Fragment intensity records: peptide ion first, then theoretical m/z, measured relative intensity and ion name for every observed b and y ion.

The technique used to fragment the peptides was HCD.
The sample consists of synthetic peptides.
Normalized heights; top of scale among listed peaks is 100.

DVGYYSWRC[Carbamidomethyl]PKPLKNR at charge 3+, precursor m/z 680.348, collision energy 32
175.119 17 y1
215.103 19 b2
272.124 19 b3
314.200 5 y5 2+
417.257 3 y3
435.187 3 b4
530.341 2 y4
584.840 3 y9 2+
627.394 35 y5
677.880 6 y10 2+
721.396 23 y11 2+
802.928 46 y12 2+
852.541 4 y7
875.940 4 b14 2+
884.459 14 y13 2+
912.970 100 y14 2+

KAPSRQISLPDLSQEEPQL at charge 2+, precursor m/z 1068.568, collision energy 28
260.160 7 y2
357.213 100 y3
486.256 7 y4
597.336 1 b11 2+
668.384 3 b6
743.357 2 y6
761.423 4 b14 2+
781.468 12 b7
825.944 12 b15 2+
830.389 4 y7
868.500 5 b8
890.465 33 b16 2+
938.992 4 b17 2+
943.473 4 y8
969.002 18 y17 2+
981.584 41 b9
1003.021 13 b18 2+
1004.521 2 y18 2+
1078.637 2 b10
1155.553 17 y10
1193.664 11 b11
1306.748 6 b12
1393.780 2 b13

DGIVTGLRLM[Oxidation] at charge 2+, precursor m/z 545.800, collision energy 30
166.053 3 y1
173.056 4 b2
279.137 5 y2
286.140 77 b3
353.699 2 y6 2+
385.208 9 b4
403.234 3 y7 2+
435.238 7 y3
486.256 4 b5
543.277 1 b6
548.323 7 y4
605.344 50 y5
706.392 100 y6
805.460 74 y7
812.462 3 b8

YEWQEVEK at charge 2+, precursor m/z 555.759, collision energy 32
147.113 11 y1
276.155 11 y2
293.113 35 b2
375.224 15 y3
409.706 4 y6 2+
479.193 2 b3
504.266 24 y4
632.325 21 y5
736.294 1 b5
818.404 100 y6
947.447 26 y7

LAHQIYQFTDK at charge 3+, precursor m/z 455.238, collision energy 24
147.113 13 y1
185.128 2 b2
225.627 3 b4 2+
255.632 8 y4 2+
262.140 21 y2
282.169 5 b5 2+
319.661 4 y5 2+
322.187 10 b3
363.187 39 y3
363.700 8 b6 2+
401.193 9 y6 2+
427.730 9 b7 2+
450.246 41 b4
510.256 100 y4
563.330 82 b5
590.293 8 y9 2+
609.301 3 b10 2+
625.812 21 y10 2+
638.314 52 y5
726.393 22 b6
801.378 16 y6
854.452 6 b7
914.462 2 y7
1042.520 3 y8

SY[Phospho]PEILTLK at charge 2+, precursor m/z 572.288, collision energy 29
147.113 4 y1
260.197 2 y2
331.069 58 b2
361.245 6 y3
407.258 28 y7 2+
474.329 6 y4
528.772 2 y8 2+
557.164 2 b4
587.413 6 y5
670.248 1 b5
716.455 5 y6
813.508 100 y7
1056.538 1 y8

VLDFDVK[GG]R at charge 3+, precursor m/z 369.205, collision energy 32
175.119 39 y1
213.160 13 b2
258.666 1 y3 2+
328.187 8 b3
389.714 3 y5 2+
417.257 38 y2
475.255 2 b4
516.325 53 y3
631.352 100 y4
778.421 36 y5
893.448 34 y6

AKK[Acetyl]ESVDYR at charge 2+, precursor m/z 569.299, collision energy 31
175.119 7 y1
200.139 17 b2
338.182 100 y2
370.245 19 b3
453.209 5 y3
469.733 7 y7 2+
499.287 6 b4
533.780 22 y8 2+
552.278 5 y4
586.320 2 b5
639.310 25 y5
685.388 1 b6
768.352 49 y6
800.415 22 b7
938.458 80 y7

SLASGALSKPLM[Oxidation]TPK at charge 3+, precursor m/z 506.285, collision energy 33
147.113 4 y1
201.123 64 b2
244.166 30 y2
272.160 8 b3
345.213 7 y3
351.696 4 y6 2+
415.744 2 y7 2+
416.214 3 b5
459.260 4 y8 2+
487.251 4 b6
492.249 3 y4
515.802 10 y9 2+
551.320 6 y10 2+
579.831 18 y11 2+
605.333 3 y5
623.347 41 y12 2+
637.345 2 b13 2+
658.866 100 y13 2+
702.385 49 y6
715.408 2 y14 2+
830.480 9 y7
917.512 22 y8
1030.597 7 y9
1158.655 2 y11

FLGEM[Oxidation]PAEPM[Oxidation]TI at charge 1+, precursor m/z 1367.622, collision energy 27
477.238 34 y4
594.259 12 b5
606.280 3 y5
691.312 2 b6
762.349 11 b7
774.370 53 y7
891.392 100 b8
921.406 5 y8
1107.470 5 y10
1135.480 5 b10
1236.527 7 b11